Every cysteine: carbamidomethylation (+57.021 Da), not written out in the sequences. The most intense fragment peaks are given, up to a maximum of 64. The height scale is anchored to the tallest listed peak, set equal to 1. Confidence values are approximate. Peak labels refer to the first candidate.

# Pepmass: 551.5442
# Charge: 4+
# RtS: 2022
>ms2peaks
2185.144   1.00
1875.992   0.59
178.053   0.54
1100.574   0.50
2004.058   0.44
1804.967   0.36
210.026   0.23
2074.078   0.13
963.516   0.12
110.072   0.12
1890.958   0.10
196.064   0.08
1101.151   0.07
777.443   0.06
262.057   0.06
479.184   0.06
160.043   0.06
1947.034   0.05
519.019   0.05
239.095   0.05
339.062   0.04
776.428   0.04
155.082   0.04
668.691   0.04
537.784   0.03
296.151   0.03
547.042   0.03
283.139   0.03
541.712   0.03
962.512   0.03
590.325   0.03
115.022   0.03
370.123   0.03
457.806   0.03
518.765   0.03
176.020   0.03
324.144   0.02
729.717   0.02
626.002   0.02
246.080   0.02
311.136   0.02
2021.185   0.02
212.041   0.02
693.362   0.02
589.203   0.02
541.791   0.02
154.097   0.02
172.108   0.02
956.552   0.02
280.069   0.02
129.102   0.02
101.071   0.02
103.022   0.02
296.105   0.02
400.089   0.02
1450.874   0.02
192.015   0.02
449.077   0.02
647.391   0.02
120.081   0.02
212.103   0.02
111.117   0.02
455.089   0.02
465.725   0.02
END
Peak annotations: 590.325 = y5 | 956.552 = y9 | 1804.967 = y16 | 1875.992 = y17 | 626.002 = y17^3 | 1947.034 = y18 | 2004.058 = y19 | 668.691 = y19^3 | 311.136 = b4-NH3 | 101.071 = a1 | 172.108 = a2 | 547.042 = parent-H2O^4 | 120.081 = immonium F
Peptide matches:
1. QAGAAGSRMNFRPGVLSSRQL (confidence 0.90)
PTMs: none
Mass error: +1.7 ppm
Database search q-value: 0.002
Taxon: Homo sapiens
Precursor neutral mass: 2202.148 Da

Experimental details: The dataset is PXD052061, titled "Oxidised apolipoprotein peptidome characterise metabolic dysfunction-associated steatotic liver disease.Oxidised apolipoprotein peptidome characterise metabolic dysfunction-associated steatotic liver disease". Sample species: Homo sapiens. Sample details: material: serum. Undigested sample; no protease applied. Data were collected on Q Exactive.